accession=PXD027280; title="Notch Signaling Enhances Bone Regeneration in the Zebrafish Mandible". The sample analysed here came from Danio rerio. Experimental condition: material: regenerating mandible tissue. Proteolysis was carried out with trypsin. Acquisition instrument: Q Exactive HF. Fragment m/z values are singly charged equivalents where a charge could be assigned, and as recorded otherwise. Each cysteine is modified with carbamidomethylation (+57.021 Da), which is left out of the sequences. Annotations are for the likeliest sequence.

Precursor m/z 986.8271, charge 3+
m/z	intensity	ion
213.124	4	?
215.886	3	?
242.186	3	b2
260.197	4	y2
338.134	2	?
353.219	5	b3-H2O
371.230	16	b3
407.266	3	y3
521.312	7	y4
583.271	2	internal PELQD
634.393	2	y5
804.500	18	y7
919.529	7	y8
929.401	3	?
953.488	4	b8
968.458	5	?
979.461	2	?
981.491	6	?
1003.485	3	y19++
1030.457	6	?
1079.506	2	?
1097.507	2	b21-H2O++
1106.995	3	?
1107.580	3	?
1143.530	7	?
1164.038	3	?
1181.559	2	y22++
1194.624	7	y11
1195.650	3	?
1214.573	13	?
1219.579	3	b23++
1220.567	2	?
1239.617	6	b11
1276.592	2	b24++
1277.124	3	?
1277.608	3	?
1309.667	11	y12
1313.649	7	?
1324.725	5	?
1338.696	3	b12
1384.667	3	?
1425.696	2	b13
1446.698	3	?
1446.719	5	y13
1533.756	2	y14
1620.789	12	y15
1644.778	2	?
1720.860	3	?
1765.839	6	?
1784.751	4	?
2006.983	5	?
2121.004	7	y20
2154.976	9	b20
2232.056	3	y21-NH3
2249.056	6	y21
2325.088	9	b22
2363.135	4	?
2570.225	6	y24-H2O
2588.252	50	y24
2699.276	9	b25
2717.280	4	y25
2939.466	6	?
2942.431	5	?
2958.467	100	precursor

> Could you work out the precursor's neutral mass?
2957.459 Da, i.e. (m/z − 1.00728) × 3.

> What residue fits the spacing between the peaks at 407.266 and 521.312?
gap=114.046; residue=asparagine (N); residue mass=114.043

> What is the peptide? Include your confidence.
KIEPELQDSAQVSSHDSSTN[Deamidated]GLINFLK (99%)

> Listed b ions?
b2, b3, b8, b11, b12, b13, b20, b22, b23, b24 and b25.

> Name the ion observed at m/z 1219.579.
Ion: b23++. m/z: 1219.579. Corresponds to the first 23 residues (KIEPELQDSAQVSSHDSSTNGLI), charge 2+.

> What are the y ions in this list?
y2, y3, y4, y5, y7, y8, y11, y12, y13, y14, y15, y19, y20, y21, y22, y24 and y25.

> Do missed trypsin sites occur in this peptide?
Missed after K1; count 1.